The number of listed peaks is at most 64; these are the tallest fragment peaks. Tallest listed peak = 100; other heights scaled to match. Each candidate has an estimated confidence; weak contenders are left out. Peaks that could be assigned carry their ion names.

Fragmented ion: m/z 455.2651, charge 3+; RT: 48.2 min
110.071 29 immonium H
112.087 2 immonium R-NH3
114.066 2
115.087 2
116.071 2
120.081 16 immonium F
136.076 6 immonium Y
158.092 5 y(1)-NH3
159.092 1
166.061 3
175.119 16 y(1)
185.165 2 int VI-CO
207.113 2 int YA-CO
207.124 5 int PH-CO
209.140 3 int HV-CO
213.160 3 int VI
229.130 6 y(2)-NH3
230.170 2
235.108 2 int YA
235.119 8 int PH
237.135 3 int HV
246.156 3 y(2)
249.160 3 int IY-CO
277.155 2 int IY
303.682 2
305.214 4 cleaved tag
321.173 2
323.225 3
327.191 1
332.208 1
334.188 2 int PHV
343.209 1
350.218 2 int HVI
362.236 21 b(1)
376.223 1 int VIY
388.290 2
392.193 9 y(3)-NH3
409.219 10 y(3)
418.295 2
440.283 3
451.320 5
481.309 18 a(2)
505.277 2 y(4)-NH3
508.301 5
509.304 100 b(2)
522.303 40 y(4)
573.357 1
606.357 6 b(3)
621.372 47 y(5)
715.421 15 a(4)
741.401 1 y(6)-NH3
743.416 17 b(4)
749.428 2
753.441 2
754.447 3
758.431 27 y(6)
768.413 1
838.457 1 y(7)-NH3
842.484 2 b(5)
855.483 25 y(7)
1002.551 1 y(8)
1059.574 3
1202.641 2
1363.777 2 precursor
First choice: [TMTpro]-GFPHVIYAR (0.99)
Modified residues: a TMTpro tag on the N-terminus | Chemical formula: C59[13C]7H99N15[15N]2O14 | Intensity explained: 90% | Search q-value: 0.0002 | From protein: Mothers against decapentaplegic homolog 4 (Smad4, O70437) | Position in protein: 89-97 | Neutral mass: 1362.773 Da | Order taken from the database: none

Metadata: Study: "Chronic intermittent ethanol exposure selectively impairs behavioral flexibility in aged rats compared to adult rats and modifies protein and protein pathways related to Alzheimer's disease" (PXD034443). The sample under study is from Rattus norvegicus. Conditions of this sample: material: hippocampus; time: young adult (8 weeks old at start); tmt mix: ethanol gavage and water gavage rats; fraction: 13. Enzymatic digestion was performed using trypsin. Data acquired on Q Exactive HF.